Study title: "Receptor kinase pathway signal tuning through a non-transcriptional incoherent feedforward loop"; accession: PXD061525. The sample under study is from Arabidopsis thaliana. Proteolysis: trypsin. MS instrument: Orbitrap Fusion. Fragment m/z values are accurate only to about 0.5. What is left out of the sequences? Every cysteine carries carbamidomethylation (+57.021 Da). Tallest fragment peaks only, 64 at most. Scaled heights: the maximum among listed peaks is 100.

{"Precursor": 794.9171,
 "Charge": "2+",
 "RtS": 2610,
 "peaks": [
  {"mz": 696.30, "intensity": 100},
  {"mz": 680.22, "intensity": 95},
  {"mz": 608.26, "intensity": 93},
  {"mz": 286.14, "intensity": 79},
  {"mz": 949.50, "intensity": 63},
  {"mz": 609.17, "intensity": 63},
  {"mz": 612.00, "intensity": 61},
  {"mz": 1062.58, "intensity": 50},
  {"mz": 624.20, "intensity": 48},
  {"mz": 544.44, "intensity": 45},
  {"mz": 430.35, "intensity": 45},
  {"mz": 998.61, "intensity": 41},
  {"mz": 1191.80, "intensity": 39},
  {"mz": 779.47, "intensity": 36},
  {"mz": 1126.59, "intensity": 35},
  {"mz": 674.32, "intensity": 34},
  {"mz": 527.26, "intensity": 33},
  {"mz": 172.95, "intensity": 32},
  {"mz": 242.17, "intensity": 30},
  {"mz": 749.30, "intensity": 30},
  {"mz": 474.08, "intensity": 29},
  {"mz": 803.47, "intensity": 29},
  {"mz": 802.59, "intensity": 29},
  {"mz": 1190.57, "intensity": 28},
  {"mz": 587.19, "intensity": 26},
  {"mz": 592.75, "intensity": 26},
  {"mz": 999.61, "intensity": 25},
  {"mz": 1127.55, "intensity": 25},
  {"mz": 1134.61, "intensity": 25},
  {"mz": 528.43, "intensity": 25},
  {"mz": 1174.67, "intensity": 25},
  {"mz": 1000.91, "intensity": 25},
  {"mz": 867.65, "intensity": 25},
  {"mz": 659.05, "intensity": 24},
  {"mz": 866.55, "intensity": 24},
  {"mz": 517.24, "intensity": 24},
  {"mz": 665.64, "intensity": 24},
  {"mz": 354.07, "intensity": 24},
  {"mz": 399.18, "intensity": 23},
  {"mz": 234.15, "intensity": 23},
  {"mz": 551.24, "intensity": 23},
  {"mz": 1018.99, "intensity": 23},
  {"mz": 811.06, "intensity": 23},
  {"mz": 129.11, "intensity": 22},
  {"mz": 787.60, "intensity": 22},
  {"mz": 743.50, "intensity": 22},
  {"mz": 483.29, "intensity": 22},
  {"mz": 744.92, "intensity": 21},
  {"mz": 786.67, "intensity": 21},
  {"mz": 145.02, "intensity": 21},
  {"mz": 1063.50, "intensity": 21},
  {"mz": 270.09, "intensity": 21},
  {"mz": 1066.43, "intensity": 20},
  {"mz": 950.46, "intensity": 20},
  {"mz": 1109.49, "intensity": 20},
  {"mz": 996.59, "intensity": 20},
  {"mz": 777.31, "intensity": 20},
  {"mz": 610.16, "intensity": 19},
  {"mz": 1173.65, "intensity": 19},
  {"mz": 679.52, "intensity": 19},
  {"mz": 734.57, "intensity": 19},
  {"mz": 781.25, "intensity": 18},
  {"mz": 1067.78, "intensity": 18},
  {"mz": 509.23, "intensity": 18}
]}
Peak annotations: 234.15: y2 +SK, 430.35: y4 +PV, 544.44: y5 +N, 802.59: y7 +EE, 949.50: y8 +M[Oxidation], 1062.58: y9 +I, 1190.57: y10 +Q, 172.95: b2 +TA, 286.14: b3 +L, 399.18: b4 +L, 527.26: b5 +Q, 787.60: b7 +IM[Oxidation], 129.11: y1-H2O, 1173.65: y10-NH3, 509.23: b5-H2O, 145.02: a2, 950.46: y8 M+1, 1063.50: y9 M+1
Likeliest peptide: TALLQIM[Oxidation]EENPVSK
How sure: very high, 99%
Theoretical neutral mass: 1587.8178 Da
Precursor error: +1.2 ppm
Intensity explained: 29%
Bond coverage: 9 of 13
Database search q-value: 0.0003
Measured neutral mass: 1587.820 Da
Stretches of unproven order: T1-A2, P11-V12, S13-K14